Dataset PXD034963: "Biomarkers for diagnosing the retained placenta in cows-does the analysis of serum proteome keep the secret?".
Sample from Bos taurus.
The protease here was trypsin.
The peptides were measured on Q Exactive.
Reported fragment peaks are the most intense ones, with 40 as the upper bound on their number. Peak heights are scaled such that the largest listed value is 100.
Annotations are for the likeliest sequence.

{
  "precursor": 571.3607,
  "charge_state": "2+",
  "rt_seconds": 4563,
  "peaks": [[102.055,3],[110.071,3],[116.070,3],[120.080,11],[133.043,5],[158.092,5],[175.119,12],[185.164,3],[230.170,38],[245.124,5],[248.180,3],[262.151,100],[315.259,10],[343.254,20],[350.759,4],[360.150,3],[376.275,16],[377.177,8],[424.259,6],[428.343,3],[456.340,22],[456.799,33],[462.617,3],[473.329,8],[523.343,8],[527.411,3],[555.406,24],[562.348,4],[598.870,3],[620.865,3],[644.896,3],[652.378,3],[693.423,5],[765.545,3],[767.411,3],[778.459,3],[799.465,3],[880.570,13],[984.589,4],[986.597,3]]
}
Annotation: 158.09 -> y1-NH3 | 175.12 -> y1 | 230.17 -> cleaved tag | 245.12 -> y2-NH3 | 262.15 -> y2 | 315.26 -> a1 | 343.25 -> b1 | 360.15 -> y3-NH3 | 377.18 -> y3 | 428.34 -> a2 | 456.34 -> b2 | 527.41 -> a3 | 555.41 -> b3 | 765.55 -> b5 | 799.47 -> y7 | 880.57 -> b6
Peptide: [TMT6plex]-IIVPLN[Deamidated]SR
Match probability: 0.99
Chemical formula: C49[13C]4H93N12[15N]O14 | Calculated mass: 1140.7069 Da | Error: -0.1 ppm | Bond coverage: 6 of 7 | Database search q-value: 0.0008 | From protein: Joining chain of multimeric IgA and IgM (JCHAIN, A0AAA9SFD8) | Organism: Bos taurus | Residues the ladder does not order: P4-L5